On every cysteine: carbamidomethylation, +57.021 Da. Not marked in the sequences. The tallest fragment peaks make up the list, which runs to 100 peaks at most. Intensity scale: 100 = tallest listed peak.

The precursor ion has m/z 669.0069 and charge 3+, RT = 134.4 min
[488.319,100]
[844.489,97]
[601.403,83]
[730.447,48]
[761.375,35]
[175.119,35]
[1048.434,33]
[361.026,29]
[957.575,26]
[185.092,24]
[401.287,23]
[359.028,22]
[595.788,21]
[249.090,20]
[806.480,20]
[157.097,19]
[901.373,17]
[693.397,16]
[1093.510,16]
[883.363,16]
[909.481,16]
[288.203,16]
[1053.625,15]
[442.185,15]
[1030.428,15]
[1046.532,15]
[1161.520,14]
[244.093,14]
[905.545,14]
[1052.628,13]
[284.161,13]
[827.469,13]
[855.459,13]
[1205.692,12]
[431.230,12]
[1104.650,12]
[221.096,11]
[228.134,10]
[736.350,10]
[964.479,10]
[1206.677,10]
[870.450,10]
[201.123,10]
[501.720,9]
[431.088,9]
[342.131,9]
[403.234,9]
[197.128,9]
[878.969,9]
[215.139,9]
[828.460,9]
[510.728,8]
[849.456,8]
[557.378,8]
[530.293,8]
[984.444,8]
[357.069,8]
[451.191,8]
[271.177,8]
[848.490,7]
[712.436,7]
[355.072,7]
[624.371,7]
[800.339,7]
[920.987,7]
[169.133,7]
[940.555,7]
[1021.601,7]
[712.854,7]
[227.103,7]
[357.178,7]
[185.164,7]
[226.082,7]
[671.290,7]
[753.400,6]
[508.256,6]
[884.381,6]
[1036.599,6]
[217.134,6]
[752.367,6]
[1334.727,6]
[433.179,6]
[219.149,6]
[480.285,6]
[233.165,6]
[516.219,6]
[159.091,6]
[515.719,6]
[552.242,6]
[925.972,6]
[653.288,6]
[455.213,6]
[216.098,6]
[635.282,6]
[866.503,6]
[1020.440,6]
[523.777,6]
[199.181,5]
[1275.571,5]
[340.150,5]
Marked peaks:
y_1 +R 175.12
y_2 +L 288.20
y_3 +L 401.29
y_4 +S 488.32
y_5 +L 601.40
y_6 +E 730.45
y_7 +N 844.49
y_8 +L 957.58
y_9 +F 1104.65
y_10 +T 1205.69
y_11 +E 1334.73
y_15 2+ 878.97
b_2 +M[Oxidation]T 249.09
b_6 671.29
b_8 +ET 901.37
b_8 2+ 451.19
b_9 +F 1048.43
b_10 +L 1161.52
b_11 +N 1275.57
y_2-NH3 271.18
y_6-H2O 712.44
y_7-NH3 827.47
y_8-NH3 940.56
y_15-NH3 2+ 870.45
y_16-NH3 2+ 920.99
b_2-CH4SO 185.09
b_5-H2O 516.22
b_8-H2O 883.36
b_8-H2O 2+ 442.19
b_9-CH4SO 984.44
b_9-H2O 1030.43
b_9-H2O 2+ 515.72
a_2 221.10
a_9 1020.44
internal LS 201.12
internal NE-CO 216.10
internal NE-H2O 226.08
internal LN 228.13
internal NE 244.09
internal LNE 357.18
Proposed peptide: M[Oxidation]TGLDHETFLNELSLLR (99%)
Chemical formula: C87H141N23O29S; Precursor error: +0.1 ppm; Intensity explained: 56%; Bonds covered: 12 of 16; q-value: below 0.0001; From protein: DUF505 domain-containing protein (aq_752, O66955); Species: Aquifex aeolicus; Measured neutral mass: 2003.999 Da; Residues whose order the peaks leave open: M1-T2, G3-H6

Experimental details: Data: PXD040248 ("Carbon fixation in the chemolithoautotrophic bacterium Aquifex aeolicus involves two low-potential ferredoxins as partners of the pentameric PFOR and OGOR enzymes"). Species sampled: Aquifex aeolicus. Recorded for this sample: strain: VF5; material: cells; medium: SME mineral medium with thiosulfate under H2/CO2; time: late exponential phase; extract: total protein extract (5% SDS), S-Trap digestion. Proteins were proteolysed with trypsin. Data were collected with HCD fragmentation on Q Exactive.